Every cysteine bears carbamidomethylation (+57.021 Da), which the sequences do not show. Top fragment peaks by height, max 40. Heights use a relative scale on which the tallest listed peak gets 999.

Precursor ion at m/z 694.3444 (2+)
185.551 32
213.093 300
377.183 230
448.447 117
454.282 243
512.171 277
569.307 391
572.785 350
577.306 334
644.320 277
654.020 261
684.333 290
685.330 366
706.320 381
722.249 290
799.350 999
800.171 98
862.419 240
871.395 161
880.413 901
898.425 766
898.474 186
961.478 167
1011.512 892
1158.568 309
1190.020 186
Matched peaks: y(7) at 799.350; y(8)-H2O at 880.413; y(9) at 1011.512; y(8) at 898.425; y(5) at 569.307; precursor-H2O++ at 685.330; y(10) at 1158.568; y(6) at 684.333; y(4) at 454.282; b(3) at 377.183
Top hit: TQFIVDDN[+0.9840]GHLK - very high
PTMs: deamidation on N8; Formula: C61H94N16O21; Theoretical neutral mass: 1386.6779 Da; Precursor mass error: -2.7 ppm; Bonds covered: 7 of 11; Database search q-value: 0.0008; Taxon: Chlamydomonas reinhardtii; Measured neutral mass: 1386.674 Da; Residues whose order the peaks leave open: T1-Q2, G9-K12

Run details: Proteolysis was carried out with trypsin. Acquired on Q Exactive.